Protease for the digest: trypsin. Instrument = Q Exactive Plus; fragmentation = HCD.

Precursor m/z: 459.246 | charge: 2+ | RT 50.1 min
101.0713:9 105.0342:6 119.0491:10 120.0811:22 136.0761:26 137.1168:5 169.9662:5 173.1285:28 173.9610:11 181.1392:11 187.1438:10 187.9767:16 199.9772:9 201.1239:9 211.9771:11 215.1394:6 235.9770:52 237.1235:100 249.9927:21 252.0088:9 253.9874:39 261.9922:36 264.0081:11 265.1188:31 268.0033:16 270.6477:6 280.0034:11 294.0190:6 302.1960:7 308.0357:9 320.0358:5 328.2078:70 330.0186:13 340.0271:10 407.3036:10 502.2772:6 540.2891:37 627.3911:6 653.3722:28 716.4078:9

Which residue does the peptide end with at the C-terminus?
Arginine (R).

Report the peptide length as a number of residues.
Residues: 7.

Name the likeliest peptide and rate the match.
TYLPDFR(+6)
P(correct): 95%

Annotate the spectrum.
a2 237.1235
y2 328.2078
y4 540.2891
b2 265.1188
y5 653.3722
imm(Y) 136.0761
imm(F) 120.0811
y1 181.1392
y4++ 270.6477

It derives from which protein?
GDP-L-fucose synthase (GFUS, Q13630), residues 291 to 297.

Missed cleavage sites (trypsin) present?
No.

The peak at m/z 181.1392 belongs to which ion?
m/z 181.1392 represents y1, namely the last residue (R), charge 1+.

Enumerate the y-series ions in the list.
y1, y2, y4 and y5.